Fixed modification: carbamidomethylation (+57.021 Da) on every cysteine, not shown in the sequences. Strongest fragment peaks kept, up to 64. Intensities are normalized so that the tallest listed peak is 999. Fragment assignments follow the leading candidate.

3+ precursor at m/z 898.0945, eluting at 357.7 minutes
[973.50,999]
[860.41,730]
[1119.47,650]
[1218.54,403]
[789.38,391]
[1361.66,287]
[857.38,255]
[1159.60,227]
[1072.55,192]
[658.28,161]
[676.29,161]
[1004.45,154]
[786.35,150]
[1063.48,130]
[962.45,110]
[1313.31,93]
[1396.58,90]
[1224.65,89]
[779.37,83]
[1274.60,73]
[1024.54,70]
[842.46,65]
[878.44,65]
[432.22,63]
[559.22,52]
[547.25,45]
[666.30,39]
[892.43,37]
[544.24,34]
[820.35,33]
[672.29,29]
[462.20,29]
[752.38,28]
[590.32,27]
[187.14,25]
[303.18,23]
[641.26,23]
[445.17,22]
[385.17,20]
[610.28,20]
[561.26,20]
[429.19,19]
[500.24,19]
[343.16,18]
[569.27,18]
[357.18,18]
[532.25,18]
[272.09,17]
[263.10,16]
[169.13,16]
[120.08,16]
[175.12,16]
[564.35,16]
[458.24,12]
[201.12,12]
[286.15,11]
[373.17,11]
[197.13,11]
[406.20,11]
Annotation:
- 175.12: y1
- 303.18: y2
- 432.22: y3
- 547.25: y4
- 676.29: y5
- 789.38: y6
- 860.41: y7
- 973.50: y8
- 1159.60: y10
- 1361.66: y12
- 559.22: b4
- 658.28: b5
- 786.35: b6
- 857.38: b7
- 1004.45: b8
- 1119.47: b9
- 1218.54: b10
- 286.15: y2-NH3
- 641.26: b5-NH3
- 892.43: prec-NH3+++
- 201.12: internal-IS
- 263.10: internal-FD
- 445.17: internal-PEW[Dioxidation]
- 462.20: internal-QAFD
- 544.24: internal-PEW[Dioxidation]V
- 120.08: imm F
Putative peptide: NPEW[Dioxidation]VQAFDVISDSVIAIEDEQR - high, 85%
Formula: C117H178N30O43
Calculated mass: 2691.2664 Da
Error: -1.8 ppm
Matched intensity: 77%
Protein's organism: Toxoplasma gondii
Residues whose order the peaks leave open: N1-W4, S12-D13, S14-V15

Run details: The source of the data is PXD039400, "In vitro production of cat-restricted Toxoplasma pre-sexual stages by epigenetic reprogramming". Organisms in this study: Homo sapiens and Toxoplasma gondii RH. Recorded for this sample: strain: RH AP2XII-1 mAID / AP2XI-2 mAID; material: infected human foreskin fibroblast cells; genotype: AP2XII-1 and AP2XI-2 conditional double knockdown (auxin-inducible degron); treatment: indole-3-acetic acid (AP2 depletion); time: 48 h; medium: DMEM with 10% fetal bovine serum. The enzyme used for digestion was trypsin. The peptides were measured on Q Exactive HF.